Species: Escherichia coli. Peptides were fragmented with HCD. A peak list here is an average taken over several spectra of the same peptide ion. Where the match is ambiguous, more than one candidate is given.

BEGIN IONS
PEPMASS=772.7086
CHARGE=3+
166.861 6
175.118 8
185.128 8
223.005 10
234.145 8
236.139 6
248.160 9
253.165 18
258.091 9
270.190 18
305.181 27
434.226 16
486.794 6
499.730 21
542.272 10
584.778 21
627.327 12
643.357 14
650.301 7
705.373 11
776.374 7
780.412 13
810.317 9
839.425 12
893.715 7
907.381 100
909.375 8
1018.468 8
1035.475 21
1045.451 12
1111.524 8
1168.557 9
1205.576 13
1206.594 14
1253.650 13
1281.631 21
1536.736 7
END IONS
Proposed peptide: IRFPEHC[Carboxymethyl]GIGIKPC[Carbamidomethyl]SEEGTK (confidence 99%)
Modified residues: carboxymethylation on C7 and carbamidomethylation on C14; Elemental formula: C99H158N28O32S2; From protein: Isocitrate dehydrogenase [NADP] (icd, P08200); Residues: 188-207; Organism: Escherichia coli; Order not shown by the fragments: I1-R2, F3-E5, C7-G8, S15-E16, T19-K20
Peak labels: 248.160 (y2), 305.181 (y3), 434.226 (y4), 650.301 (y6), 810.317 (y7), 907.381 (y8), 1035.475 (y9), 1205.576 (y11), 1536.736 (y14), 270.190 (b2), 643.357 (b5), 780.412 (b6), 499.730 (b8²⁺), 1111.524 (b9), 1168.557 (b10), 584.778 (b10²⁺), 1281.631 (b11), 705.373 (b12²⁺), 1018.468 (y9-NH3), 253.165 (b2-NH3), 1253.650 (a11), 258.091 (internal PC[Carbamidomethyl]), 1206.594 (y11 iso1)